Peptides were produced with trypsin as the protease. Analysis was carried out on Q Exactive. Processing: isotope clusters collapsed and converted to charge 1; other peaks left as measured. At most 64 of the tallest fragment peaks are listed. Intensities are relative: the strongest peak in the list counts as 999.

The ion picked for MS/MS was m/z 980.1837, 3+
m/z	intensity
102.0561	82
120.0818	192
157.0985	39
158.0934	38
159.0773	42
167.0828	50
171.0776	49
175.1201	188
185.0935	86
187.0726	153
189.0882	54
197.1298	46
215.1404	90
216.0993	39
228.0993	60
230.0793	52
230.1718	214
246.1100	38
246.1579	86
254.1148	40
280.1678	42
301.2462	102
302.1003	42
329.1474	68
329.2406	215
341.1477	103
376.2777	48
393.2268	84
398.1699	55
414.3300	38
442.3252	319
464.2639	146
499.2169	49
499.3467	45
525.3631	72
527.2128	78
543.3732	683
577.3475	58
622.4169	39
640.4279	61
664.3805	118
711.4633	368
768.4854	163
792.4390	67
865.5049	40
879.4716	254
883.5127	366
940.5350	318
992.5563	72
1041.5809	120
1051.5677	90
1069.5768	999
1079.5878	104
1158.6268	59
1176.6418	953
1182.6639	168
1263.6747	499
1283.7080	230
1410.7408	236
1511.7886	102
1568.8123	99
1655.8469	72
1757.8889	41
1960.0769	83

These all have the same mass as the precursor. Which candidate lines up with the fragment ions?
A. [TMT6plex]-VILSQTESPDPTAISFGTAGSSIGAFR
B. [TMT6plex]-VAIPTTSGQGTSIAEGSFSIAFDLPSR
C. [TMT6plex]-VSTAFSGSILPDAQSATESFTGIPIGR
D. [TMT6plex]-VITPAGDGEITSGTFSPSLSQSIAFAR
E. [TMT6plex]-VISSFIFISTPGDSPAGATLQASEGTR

Candidate D.

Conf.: 99%
Annotated peaks:
E immonium 102.06
F immonium 120.08
int. SP-CO 157.10
y1-NH3 158.09
int. GT 159.08
int. SP-H2O 167.08
int. TS-H2O 171.08
y1 175.12
int. SP 185.09
int. GE 187.07
int. TS 189.09
int. IT-H2O 197.13
int. IT 215.14
int. SQ 216.10
int. TSG-H2O 228.10
int. GDG 230.08
cleaved tag 230.17
int. TSG 246.11
y2 246.16
a1 301.25
int. DGE 302.10
b1 329.24
int. PAGD 341.15
y3 393.23
int. PAGDG 398.17
a2 414.33
b2 442.33
y4 464.26
b3-H2O 525.36
int. PAGDGE 527.21
b3 543.37
y5 577.35
b4-H2O 622.42
b4 640.43
y6 664.38
b5 711.46
b6 768.49
y7 792.44
b7-H2O 865.50
y8 879.47
b7 883.51
b8 940.54
y9 992.56
a9 1041.58
b9-H2O 1051.57
b9 1069.58
y10 1079.59
y11-H2O 1158.63
y11 1176.64
b10 1182.66
y12 1263.67
b11 1283.71
y13 1410.74
y14 1511.79
y15 1568.81
y16 1655.85